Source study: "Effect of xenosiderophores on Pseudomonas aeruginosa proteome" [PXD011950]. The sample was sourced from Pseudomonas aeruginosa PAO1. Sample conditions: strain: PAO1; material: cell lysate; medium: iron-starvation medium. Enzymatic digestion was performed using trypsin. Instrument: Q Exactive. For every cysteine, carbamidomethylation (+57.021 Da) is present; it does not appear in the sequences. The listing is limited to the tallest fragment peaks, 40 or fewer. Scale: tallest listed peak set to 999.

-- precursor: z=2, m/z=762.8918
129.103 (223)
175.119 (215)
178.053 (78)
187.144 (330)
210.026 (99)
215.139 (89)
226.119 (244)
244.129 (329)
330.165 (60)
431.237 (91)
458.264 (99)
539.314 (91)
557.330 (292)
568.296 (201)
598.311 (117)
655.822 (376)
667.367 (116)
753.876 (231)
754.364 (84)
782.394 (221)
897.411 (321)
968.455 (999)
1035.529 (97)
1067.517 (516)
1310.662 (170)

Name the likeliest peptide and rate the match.
* TIDKVADDVHQQR (99%)

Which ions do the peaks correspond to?
m/z 175.119: y1
m/z 431.237: y3
m/z 568.296: y4
m/z 667.367: y5
m/z 782.394: y6
m/z 897.411: y7
m/z 968.455: y8
m/z 1067.517: y9
m/z 598.311: y10^2+
m/z 1310.662: y11
m/z 655.822: y11^2+
m/z 215.139: b2
m/z 330.165: b3
m/z 458.264: b4
m/z 557.330: b5
m/z 539.314: b5-H2O
m/z 187.144: a2
m/z 753.876: parent-H2O^2+
m/z 754.364: parent-NH3^2+
m/z 244.129: internal-DK

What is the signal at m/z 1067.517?
The ion observed at m/z 1067.517 is y9. It represents the last 9 residues (VADDVHQQR), charge 1+.

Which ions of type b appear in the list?
b2, b3, b4 and b5.